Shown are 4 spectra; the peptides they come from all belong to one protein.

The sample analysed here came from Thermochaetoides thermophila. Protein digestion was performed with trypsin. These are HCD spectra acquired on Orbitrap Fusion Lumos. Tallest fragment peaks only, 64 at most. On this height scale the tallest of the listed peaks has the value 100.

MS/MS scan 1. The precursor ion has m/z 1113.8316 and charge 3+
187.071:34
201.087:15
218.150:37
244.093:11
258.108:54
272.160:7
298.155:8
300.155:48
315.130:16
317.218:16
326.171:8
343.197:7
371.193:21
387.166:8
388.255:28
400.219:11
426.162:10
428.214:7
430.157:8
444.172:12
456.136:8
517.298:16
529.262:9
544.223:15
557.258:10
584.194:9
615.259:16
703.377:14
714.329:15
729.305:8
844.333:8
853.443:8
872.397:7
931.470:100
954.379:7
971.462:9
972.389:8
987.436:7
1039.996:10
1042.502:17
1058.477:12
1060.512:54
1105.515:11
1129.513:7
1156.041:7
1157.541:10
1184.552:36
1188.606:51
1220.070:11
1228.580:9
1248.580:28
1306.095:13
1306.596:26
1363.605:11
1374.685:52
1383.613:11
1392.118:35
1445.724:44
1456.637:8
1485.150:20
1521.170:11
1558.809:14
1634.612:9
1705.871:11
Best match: IGEAGEGDDGAGTMEEDFLAWKEPMWEAVAK
How sure: confident
Runners-up: nothing close
Peaks accounted for:
187.071:34 [internal GE]
201.087:15 [internal EA]
218.150:37 [y2]
244.093:11 [internal GEG]
258.108:54 [internal GEA]
272.160:7 [a3]
298.155:8 [?]
300.155:48 [b3]
315.130:16 [internal GEAG]
317.218:16 [y3]
326.171:8 [?]
343.197:7 [a4]
371.193:21 [b4]
387.166:8 [internal WEA]
388.255:28 [y4]
400.219:11 [a5]
426.162:10 [?]
428.214:7 [b5]
430.157:8 [?]
444.172:12 [?]
456.136:8 [?]
517.298:16 [y5]
529.262:9 [a6]
544.223:15 [internal EPMW]
557.258:10 [b6]
584.194:9 [?]
615.259:16 [internal PMWEA]
703.377:14 [y6]
714.329:15 [internal PMWEAV]
729.305:8 [b8]
844.333:8 [b9]
853.443:8 [y14²⁺]
872.397:7 [?]
931.470:100 [y8]
954.379:7 [b11-H2O]
971.462:9 [?]
972.389:8 [b11]
987.436:7 [?]
1039.996:10 [y17²⁺]
1042.502:17 [y9-H2O]
1058.477:12 [?]
1060.512:54 [y9]
1105.515:11 [y18²⁺]
1129.513:7 [?]
1156.041:7 [y19²⁺]
1157.541:10 [?]
1184.552:36 [y20²⁺]
1188.606:51 [y10]
1220.070:11 [y21²⁺]
1228.580:9 [?]
1248.580:28 [y22²⁺]
1306.095:13 [y23²⁺]
1306.596:26 [y23²⁺ 13C]
1363.605:11 [y24²⁺]
1374.685:52 [y11]
1383.613:11 [y25-NH3²⁺]
1392.118:35 [y25²⁺]
1445.724:44 [y12]
1456.637:8 [y26²⁺]
1485.150:20 [y27²⁺]
1521.170:11 [?]
1558.809:14 [y13]
1634.612:9 [b17]
1705.871:11 [y14]

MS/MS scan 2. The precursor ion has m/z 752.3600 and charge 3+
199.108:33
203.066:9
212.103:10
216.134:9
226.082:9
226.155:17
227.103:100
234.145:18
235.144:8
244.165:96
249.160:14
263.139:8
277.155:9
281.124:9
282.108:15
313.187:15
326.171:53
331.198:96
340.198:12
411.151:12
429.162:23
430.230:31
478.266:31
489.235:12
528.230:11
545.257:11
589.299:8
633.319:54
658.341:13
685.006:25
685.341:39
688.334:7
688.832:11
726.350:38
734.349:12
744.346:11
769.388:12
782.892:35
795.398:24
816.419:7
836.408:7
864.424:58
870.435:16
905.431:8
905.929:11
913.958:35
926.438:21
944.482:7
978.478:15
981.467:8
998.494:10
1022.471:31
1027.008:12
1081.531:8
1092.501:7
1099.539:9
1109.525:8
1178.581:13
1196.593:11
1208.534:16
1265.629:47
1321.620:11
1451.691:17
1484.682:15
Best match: DSPEVYLGEPNKMHLDGEPK
How sure: confident
Runners-up: nothing close
Peaks accounted for:
199.108:33 [internal PE-CO]
203.066:9 [b2]
212.103:10 [internal PN]
216.134:9 [?]
226.082:9 [?]
226.155:17 [y2-H2O]
227.103:100 [internal PE]
234.145:18 [?]
235.144:8 [internal VY-CO]
244.165:96 [y2]
249.160:14 [internal YL-CO]
263.139:8 [internal VY]
277.155:9 [internal YL]
281.124:9 [?]
282.108:15 [b3-H2O]
313.187:15 [?]
326.171:53 [internal PEV]
331.198:96 [?]
340.198:12 [internal PNK]
411.151:12 [b4-H2O]
429.162:23 [b4]
430.230:31 [y4]
478.266:31 [?]
489.235:12 [internal PEVY]
528.230:11 [b5]
545.257:11 [y5]
589.299:8 [?]
633.319:54 [y11²⁺]
658.341:13 [y6]
685.006:25 [y18³⁺]
685.341:39 [y18³⁺ 13C]
688.334:7 [?]
688.832:11 [y12-H2O²⁺]
726.350:38 [y13²⁺]
734.349:12 [?]
744.346:11 [?]
769.388:12 [?]
782.892:35 [y14²⁺]
795.398:24 [y7]
816.419:7 [?]
836.408:7 [?]
864.424:58 [y15²⁺]
870.435:16 [?]
905.431:8 [?]
905.929:11 [?]
913.958:35 [y16²⁺]
926.438:21 [y8]
944.482:7 [?]
978.478:15 [y17²⁺]
981.467:8 [?]
998.494:10 [?]
1022.471:31 [?]
1027.008:12 [y18²⁺]
1081.531:8 [?]
1092.501:7 [?]
1099.539:9 [?]
1109.525:8 [?]
1178.581:13 [?]
1196.593:11 [?]
1208.534:16 [?]
1265.629:47 [y11]
1321.620:11 [?]
1451.691:17 [y13]
1484.682:15 [?]

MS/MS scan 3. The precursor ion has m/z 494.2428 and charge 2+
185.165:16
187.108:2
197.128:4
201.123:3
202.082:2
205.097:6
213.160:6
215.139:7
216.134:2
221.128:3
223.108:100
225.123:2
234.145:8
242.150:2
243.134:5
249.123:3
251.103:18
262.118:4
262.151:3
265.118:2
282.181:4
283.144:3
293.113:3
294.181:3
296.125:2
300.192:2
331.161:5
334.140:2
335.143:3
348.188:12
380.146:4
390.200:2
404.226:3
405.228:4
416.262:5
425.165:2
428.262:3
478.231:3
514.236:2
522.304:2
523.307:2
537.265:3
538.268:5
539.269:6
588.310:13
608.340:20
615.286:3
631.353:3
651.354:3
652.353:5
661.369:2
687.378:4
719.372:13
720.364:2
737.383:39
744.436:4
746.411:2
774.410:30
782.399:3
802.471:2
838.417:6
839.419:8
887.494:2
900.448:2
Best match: SYELFNSK
How sure: confident
Runners-up: nothing close
Peaks accounted for:
185.165:16 [?]
187.108:2 [?]
197.128:4 [?]
201.123:3 [?]
202.082:2 [internal NS]
205.097:6 [?]
213.160:6 [?]
215.139:7 [internal EL-CO]
216.134:2 [y2-H2O]
221.128:3 [?]
223.108:100 [a2]
225.123:2 [internal EL-H2O]
234.145:8 [y2]
242.150:2 [?]
243.134:5 [internal EL]
249.123:3 [?]
251.103:18 [b2]
262.118:4 [internal FN]
262.151:3 [?]
265.118:2 [internal YE-CO]
282.181:4 [?]
283.144:3 [?]
293.113:3 [internal YE]
294.181:3 [?]
296.125:2 [?]
300.192:2 [?]
331.161:5 [y3-NH3]
334.140:2 [?]
335.143:3 [?]
348.188:12 [y3]
380.146:4 [b3]
390.200:2 [internal ELF]
404.226:3 [?]
405.228:4 [?]
416.262:5 [?]
425.165:2 [?]
428.262:3 [?]
478.231:3 [y4-NH3]
514.236:2 [?]
522.304:2 [?]
523.307:2 [?]
537.265:3 [?]
538.268:5 [?]
539.269:6 [?]
588.310:13 [?]
608.340:20 [y5]
615.286:3 [?]
631.353:3 [?]
651.354:3 [?]
652.353:5 [?]
661.369:2 [?]
687.378:4 [?]
719.372:13 [y6-H2O]
720.364:2 [?]
737.383:39 [y6]
744.436:4 [?]
746.411:2 [?]
774.410:30 [?]
782.399:3 [?]
802.471:2 [?]
838.417:6 [?]
839.419:8 [?]
887.494:2 [?]
900.448:2 [y7]
Another precursor seems to contribute: VLSVGDGIAR, charge 2, m/z 493.78; its peaks: b2 213.160, b3 300.192, y4 416.262, y6 588.310, y7 687.378, y8 774.410, y9 887.494

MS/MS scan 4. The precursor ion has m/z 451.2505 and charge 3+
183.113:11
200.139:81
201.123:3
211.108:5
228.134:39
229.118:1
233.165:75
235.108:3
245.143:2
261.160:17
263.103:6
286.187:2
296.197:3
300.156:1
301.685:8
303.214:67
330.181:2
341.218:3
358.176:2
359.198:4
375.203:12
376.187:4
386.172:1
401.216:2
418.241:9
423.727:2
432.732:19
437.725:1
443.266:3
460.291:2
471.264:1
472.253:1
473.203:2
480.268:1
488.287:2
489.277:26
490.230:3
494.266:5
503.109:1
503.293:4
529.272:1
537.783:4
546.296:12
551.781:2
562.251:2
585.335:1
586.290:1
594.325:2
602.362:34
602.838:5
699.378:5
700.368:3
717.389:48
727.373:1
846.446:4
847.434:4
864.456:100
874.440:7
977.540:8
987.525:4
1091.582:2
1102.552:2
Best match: FLNIFDLADKR
How sure: confident
Runners-up: nothing close
Peaks accounted for:
183.113:11 [?]
200.139:81 [internal LN-CO]
201.123:3 [internal DL-CO]
211.108:5 [?]
228.134:39 [internal LN]
229.118:1 [internal DL]
233.165:75 [a2]
235.108:3 [internal FD-CO]
245.143:2 [y4²⁺]
261.160:17 [b2]
263.103:6 [internal FD]
286.187:2 [y2-NH3]
296.197:3 [?]
300.156:1 [internal DLA]
301.685:8 [y5²⁺]
303.214:67 [y2]
330.181:2 [?]
341.218:3 [internal LNI]
358.176:2 [b3-NH3]
359.198:4 [y6²⁺]
375.203:12 [b3]
376.187:4 [internal IFD]
386.172:1 [?]
401.216:2 [y3-NH3]
418.241:9 [y3]
423.727:2 [y7-H2O²⁺]
432.732:19 [y7²⁺]
437.725:1 [?]
443.266:3 [?]
460.291:2 [a4]
471.264:1 [b4-NH3]
472.253:1 [y4-NH3]
473.203:2 [?]
480.268:1 [y8-H2O²⁺]
488.287:2 [b4]
489.277:26 [y4]
490.230:3 [internal NIFD]
494.266:5 [?]
503.109:1 [?]
503.293:4 [?]
529.272:1 [?]
537.783:4 [y9-NH3²⁺]
546.296:12 [y9²⁺]
551.781:2 [?]
562.251:2 [?]
585.335:1 [y5-NH3]
586.290:1 [?]
594.325:2 [y10-NH3²⁺]
602.362:34 [y5]
602.838:5 [y10²⁺]
699.378:5 [y6-H2O]
700.368:3 [y6-NH3]
717.389:48 [y6]
727.373:1 [?]
846.446:4 [b7-NH3]
847.434:4 [y7-NH3]
864.456:100 [y7]
874.440:7 [?]
977.540:8 [y8]
987.525:4 [?]
1091.582:2 [y9]
1102.552:2 [?]

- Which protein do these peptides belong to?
  NADPH--cytochrome P450 reductase (cprA, G0S5R5, Chaetomium thermophilum).

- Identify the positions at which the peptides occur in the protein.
  IGEAGEGDDGAGTMEEDFLAWKEPMWEAVAK (307-337), DSPEVYLGEPNKMHLDGEPK (363-382), SYELFNSK (398-405), FLNIFDLADKR (443-453).

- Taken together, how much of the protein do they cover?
  9% of the sequence (70 out of 806 residues).